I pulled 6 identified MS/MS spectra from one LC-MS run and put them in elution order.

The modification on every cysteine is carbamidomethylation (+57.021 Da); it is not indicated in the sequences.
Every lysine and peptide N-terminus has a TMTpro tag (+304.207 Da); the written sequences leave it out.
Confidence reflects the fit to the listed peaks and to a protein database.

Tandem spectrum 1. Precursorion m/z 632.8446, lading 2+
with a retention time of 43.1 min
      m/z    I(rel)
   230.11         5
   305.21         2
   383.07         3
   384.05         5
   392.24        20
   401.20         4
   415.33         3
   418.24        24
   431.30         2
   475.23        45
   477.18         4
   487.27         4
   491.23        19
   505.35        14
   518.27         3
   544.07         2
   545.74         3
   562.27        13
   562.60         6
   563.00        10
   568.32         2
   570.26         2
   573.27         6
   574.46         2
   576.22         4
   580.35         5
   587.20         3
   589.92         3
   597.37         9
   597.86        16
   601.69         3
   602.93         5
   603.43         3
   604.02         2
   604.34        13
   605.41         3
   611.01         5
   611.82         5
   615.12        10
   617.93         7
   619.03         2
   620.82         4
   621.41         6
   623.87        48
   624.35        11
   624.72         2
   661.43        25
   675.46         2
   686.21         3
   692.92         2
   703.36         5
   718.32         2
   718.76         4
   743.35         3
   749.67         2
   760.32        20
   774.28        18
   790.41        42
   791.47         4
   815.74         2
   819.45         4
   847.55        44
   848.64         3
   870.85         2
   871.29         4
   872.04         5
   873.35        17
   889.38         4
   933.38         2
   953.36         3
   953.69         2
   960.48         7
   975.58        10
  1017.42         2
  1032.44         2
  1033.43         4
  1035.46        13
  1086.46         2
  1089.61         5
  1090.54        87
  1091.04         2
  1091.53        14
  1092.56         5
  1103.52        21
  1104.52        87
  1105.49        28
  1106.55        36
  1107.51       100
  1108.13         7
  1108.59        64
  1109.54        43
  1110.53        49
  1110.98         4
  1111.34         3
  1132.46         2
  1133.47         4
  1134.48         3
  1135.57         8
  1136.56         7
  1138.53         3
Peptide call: SIGVGEQDR
Confidence: 99%
Modified residues: only the fixed ones; Mass error: +0.2 ppm; Neutral mass: 1263.675 Da; Residues whose order the peaks leave open: G5-E6
Ions assigned:
1090.54 → b8+
623.87 → precursor-H2O++
847.55 → b6+
661.43 → b4+
418.24 → y3+
760.32 → y7+
392.24 → b1+
873.35 → y8+
505.35 → b2+
604.34 → y5+
562.27 → b3+
975.58 → b7+
703.36 → y6+
819.45 → a6+
401.20 → y3-NH3+
487.27 → b2-H2O+
587.20 → y5-NH3+
605.41 → y5+ M+1
848.64 → b6+ M+1
743.35 → y7-NH3+

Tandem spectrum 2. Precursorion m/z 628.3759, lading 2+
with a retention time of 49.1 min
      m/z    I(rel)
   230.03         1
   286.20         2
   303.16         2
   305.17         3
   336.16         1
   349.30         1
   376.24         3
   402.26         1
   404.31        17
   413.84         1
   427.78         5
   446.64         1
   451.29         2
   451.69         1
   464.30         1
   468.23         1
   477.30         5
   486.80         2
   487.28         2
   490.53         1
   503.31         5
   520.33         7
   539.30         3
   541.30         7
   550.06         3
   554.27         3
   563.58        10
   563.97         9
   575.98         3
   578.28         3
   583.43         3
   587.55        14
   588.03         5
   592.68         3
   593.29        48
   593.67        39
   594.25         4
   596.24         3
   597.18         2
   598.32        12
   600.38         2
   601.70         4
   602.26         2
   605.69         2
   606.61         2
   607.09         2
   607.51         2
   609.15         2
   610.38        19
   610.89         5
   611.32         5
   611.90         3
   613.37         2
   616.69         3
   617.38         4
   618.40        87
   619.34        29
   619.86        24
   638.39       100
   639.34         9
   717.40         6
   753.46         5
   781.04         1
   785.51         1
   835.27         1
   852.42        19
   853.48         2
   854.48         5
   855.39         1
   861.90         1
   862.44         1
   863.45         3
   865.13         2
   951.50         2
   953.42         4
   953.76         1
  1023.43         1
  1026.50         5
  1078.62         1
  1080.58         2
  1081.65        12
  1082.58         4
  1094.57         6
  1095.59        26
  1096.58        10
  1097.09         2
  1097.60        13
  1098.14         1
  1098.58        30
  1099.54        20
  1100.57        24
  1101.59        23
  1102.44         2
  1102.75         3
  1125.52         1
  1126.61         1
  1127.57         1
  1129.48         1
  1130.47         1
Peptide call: VVDVHVQR
Confidence: 99%
Modified residues: only the fixed ones; Mass error: +0.3 ppm; Neutral mass: 1254.737 Da; Residues whose order the peaks leave open: none
Ions assigned:
638.39 → y5+
618.40 → b3+
852.42 → y7+
404.31 → b1+
1081.65 → b7+
639.34 → y5+ M+1
717.40 → b4+
753.46 → y6+
503.31 → b2+
854.48 → b5+
1082.58 → b7+ M+1
539.30 → y4+
376.24 → a1+
303.16 → y2+
853.48 → y7+ M+1
600.38 → b3-H2O+
855.39 → b5+ M+1

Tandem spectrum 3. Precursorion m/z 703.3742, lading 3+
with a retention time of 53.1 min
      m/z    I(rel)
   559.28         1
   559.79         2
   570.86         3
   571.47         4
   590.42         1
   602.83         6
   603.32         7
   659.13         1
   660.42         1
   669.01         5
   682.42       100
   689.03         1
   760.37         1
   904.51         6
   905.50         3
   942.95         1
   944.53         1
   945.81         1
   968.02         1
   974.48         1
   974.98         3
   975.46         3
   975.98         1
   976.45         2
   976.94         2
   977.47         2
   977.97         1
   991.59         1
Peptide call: GVEAQDGRPGSM(+15.99)LTLTR
Confidence: 90%
Modified residues: oxidation on M12; Mass error: -0.4 ppm; Neutral mass: 2107.101 Da; Residues whose order the peaks leave open: G1-D6, G7-R17
Ions assigned:
904.51 → b6+
602.83 → y11++
905.50 → b6+ M+1

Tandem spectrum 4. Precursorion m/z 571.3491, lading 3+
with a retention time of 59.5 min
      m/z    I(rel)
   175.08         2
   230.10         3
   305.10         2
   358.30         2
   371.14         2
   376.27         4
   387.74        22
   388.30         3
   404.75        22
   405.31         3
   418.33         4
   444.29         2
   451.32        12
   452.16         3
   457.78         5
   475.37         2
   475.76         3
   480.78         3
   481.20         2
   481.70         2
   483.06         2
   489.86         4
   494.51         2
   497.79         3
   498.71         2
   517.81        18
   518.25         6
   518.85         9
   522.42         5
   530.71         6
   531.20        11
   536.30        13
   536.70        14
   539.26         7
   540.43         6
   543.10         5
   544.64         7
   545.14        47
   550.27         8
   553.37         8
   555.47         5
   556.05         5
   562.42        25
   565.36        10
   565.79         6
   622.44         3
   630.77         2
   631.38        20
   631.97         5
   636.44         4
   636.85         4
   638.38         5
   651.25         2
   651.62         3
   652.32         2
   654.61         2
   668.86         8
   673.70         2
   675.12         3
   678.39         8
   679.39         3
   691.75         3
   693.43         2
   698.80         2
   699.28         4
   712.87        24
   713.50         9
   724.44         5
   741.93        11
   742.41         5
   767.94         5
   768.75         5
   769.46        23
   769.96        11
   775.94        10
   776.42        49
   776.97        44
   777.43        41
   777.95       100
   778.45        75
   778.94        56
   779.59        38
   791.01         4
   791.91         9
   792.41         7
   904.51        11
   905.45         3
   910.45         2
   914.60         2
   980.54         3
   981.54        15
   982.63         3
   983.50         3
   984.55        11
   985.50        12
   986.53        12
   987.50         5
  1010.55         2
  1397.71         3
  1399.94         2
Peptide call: AKPEINYIR
Confidence: 90%
Modified residues: only the fixed ones; Mass error: -1.4 ppm; Neutral mass: 1711.025 Da; Residues whose order the peaks leave open: P3-E4, I5-N6
Ions assigned:
712.87 → b7++
769.46 → b8++
631.38 → b6++
517.81 → b4++
451.32 → y3+
904.51 → y7+
678.39 → y5+
668.86 → y8++
376.27 → b1+
452.16 → y3+ M+1
679.39 → y5+ M+1
175.08 → y1+

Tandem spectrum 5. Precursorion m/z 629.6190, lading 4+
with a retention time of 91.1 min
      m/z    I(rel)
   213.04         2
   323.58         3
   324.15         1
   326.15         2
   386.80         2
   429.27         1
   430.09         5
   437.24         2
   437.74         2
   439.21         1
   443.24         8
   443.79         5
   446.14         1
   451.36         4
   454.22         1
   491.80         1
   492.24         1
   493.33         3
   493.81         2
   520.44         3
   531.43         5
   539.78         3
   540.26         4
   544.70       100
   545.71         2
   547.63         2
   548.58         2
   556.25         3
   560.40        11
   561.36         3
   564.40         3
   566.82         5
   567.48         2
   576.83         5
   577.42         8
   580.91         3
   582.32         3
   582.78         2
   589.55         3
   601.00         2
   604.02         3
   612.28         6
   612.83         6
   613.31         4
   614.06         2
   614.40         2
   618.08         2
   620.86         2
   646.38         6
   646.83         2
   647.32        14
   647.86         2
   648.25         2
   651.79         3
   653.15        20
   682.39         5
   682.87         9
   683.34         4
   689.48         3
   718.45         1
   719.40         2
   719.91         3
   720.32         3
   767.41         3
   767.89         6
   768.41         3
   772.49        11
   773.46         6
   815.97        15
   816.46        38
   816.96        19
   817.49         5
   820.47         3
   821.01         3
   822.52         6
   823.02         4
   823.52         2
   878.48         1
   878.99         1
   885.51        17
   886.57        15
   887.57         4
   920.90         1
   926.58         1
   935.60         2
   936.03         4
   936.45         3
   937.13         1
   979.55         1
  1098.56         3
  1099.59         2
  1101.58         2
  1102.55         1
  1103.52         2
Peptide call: AALPDLPGLADVKPWTSR
Confidence: 99%
Modified residues: only the fixed ones; Mass error: +0.5 ppm; Neutral mass: 2514.447 Da; Residues whose order the peaks leave open: A1-L3, P4-D5, P7-L9, A10-K13, P14-R18
Ions assigned:
544.70 → y12+++
816.46 → y12++
653.15 → y15+++
885.51 → b6+
647.32 → y8++ or y15-NH3+++
772.49 → b5+
560.40 → b3+
682.87 → y9++
443.24 → b6++
646.38 → y5+
773.46 → b5+ M+1
561.36 → b3+ M+1

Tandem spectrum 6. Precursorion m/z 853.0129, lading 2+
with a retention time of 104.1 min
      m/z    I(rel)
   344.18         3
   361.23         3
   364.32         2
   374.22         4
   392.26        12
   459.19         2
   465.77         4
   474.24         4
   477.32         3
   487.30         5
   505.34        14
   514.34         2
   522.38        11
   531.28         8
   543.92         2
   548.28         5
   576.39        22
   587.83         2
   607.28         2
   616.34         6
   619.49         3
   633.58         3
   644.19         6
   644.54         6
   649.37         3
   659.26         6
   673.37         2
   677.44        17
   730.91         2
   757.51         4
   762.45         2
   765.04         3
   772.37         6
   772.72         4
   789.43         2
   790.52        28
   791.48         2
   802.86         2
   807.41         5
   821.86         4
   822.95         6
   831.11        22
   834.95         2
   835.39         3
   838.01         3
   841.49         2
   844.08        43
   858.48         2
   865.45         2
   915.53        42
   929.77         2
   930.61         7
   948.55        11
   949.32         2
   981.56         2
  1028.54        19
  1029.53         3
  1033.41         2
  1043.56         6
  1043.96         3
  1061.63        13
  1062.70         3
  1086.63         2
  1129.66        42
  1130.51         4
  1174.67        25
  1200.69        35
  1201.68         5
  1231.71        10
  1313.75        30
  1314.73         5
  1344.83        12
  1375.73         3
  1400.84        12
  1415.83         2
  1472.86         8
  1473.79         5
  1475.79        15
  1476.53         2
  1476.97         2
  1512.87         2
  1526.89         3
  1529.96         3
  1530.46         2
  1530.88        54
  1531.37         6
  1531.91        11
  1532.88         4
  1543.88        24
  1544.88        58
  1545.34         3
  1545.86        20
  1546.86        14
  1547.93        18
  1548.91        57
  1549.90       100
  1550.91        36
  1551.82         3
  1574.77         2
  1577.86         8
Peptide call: SLATLGTLLGLADR
Confidence: 99%
Modified residues: only the fixed ones; Mass error: +0.4 ppm; Neutral mass: 1704.011 Da; Residues whose order the peaks leave open: none
Ions assigned:
1530.88 → b13+
844.08 → precursor-H2O++
915.53 → y9+
1129.66 → y11+
1200.69 → y12+
1313.75 → y13+
790.52 → b5+
1174.67 → b9+
576.39 → b3+
1028.54 → y10+
677.44 → b4+
505.34 → b2+
1061.63 → b8+
392.26 → b1+
1344.83 → b11+
948.55 → b7+
1231.71 → b10+
531.28 → y5+
930.61 → b7-H2O+
1043.56 → b8-H2O+
1314.73 → y13+ M+1
487.30 → b2-H2O+
1201.68 → y12+ M+1
548.28 → a3+
1130.51 → y11+ M+1
757.51 → y7+
474.24 → y4+
361.23 → y3+
477.32 → a2+
649.37 → a4+
1029.53 → y10+ M+1
1062.70 → b8+ M+1
344.18 → y3-NH3+
514.34 → y5-NH3+
364.32 → a1+
762.45 → a5+
858.48 → y8+
1512.87 → b13-H2O+
791.48 → b5+ M+1
841.49 → y8-NH3+
1415.83 → b12+

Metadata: The sample comes from Streptomyces formicae. Sample conditions: material: whole-cell biomass; medium: SFM agar; time: 5 days growth. The peptides result from digestion with trypsin. MS instrument: Orbitrap Eclipse | fragmentation: CID. Low-resolution MS/MS; allow 0.5 m/z on fragment masses.